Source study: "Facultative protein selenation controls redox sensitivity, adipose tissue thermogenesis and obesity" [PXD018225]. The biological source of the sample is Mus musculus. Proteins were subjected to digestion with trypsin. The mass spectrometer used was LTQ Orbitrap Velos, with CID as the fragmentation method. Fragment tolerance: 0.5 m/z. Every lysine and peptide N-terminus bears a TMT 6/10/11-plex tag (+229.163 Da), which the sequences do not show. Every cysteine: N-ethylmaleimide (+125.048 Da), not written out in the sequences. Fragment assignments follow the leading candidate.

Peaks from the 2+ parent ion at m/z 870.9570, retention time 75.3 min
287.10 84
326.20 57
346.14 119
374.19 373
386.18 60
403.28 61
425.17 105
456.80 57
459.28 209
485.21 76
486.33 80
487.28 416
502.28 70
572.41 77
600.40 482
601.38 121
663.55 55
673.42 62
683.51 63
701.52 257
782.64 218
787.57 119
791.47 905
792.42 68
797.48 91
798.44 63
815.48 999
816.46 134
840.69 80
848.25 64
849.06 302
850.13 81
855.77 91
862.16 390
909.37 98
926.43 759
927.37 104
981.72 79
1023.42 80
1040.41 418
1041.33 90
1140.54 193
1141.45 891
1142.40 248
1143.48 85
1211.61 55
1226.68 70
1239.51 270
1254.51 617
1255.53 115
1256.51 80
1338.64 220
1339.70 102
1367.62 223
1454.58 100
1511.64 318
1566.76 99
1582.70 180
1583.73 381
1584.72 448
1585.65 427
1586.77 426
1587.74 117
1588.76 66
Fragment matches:
| m/z | ion |
|---|---|
| 815.48 | b6 |
| 1141.45 | y8 |
| 926.43 | y6 |
| 1254.51 | y9 |
| 600.40 | b4 |
| 1040.41 | y7 |
| 487.28 | b3 |
| 862.16 | precursor-H2O 2+ |
| 374.19 | b2 |
| 1239.51 | b9 |
| 701.52 | b5 |
| 1142.40 | y8 M+1 |
| 1367.62 | y10 |
| 1338.64 | b10 |
| 459.28 | a3 |
| 1140.54 | b8 |
| 816.46 | b6 M+1 |
| 346.14 | a2 |
| 1255.53 | y9 M+1 |
| 927.37 | y6 M+1 |
| 1339.70 | b10 M+1 |
| 1454.58 | y11 |
| 1566.76 | b11 |
| 909.37 | y6-NH3 |
| 797.48 | b6-H2O |
| 1041.33 | y7 M+1 |
| 287.10 | b1 |
| 1023.42 | y7-NH3 |
| 572.41 | a4 |
| 485.21 | y3-NH3 |
| 502.28 | y3 |
| 683.51 | b5-H2O |
| 673.42 | a5 |
| 403.28 | y2 |
| 386.18 | y2-NH3 |
| 1211.61 | a9 |
Candidate peptides:
* GSIITNPCVVCR (0.99)
Elemental formula: C72[13C]4H126N19[15N]O22S2
Matched intensity: 63%
Bond coverage: 10 of 11
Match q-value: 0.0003
Source protein: DnaJ homolog subfamily A member 3, mitochondrial (Dnaja3, Q99M87)
Residues: 282-293
Precursor neutral mass: 1739.899 Da